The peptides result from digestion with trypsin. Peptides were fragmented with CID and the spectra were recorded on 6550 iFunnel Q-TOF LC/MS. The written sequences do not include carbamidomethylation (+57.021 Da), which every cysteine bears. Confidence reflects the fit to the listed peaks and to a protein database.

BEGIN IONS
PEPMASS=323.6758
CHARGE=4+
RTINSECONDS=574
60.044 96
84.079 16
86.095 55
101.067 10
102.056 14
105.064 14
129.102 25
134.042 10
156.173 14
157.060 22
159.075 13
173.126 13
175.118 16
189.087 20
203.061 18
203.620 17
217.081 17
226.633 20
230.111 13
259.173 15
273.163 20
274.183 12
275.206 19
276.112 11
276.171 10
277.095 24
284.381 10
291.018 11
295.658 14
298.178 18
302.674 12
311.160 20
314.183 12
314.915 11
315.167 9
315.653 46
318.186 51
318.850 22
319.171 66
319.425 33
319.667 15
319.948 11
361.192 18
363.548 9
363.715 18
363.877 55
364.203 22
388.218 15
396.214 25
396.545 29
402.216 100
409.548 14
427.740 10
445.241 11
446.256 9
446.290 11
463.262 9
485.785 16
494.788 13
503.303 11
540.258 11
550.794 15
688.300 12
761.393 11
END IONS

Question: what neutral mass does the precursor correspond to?
Computed: 1290.674 Da. Method: (m/z − 1.00728) × 4.

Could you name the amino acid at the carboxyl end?
The residue is lysine (K).

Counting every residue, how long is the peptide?
Length: 11 residues.

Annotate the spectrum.
402.216 -> y10+++, 60.044 -> a1, 319.171 -> parent-H2O++++, 86.095 -> imm(L/I), 363.877 -> y9+++, 319.425 -> parent-H2O++++ isotope, 129.102 -> y1-H2O, 275.206 -> y2, 485.785 -> y8-H2O++, 259.173 -> y4++, 102.056 -> imm(E), 494.788 -> y8++, 761.393 -> y6

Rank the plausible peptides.
SDTVKEDIEKK (prob. 0.85)

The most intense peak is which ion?
The ion at m/z 402.216 is y10+++, corresponding to the last 10 residues (DTVKEDIEKK), charge 3+.

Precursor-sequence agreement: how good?
That is an error of +5.7 ppm, since the calculated m/z is 323.6740.

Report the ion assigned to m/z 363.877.
m/z 363.877 is y9+++: the last 9 residues (TVKEDIEKK), charge 3+.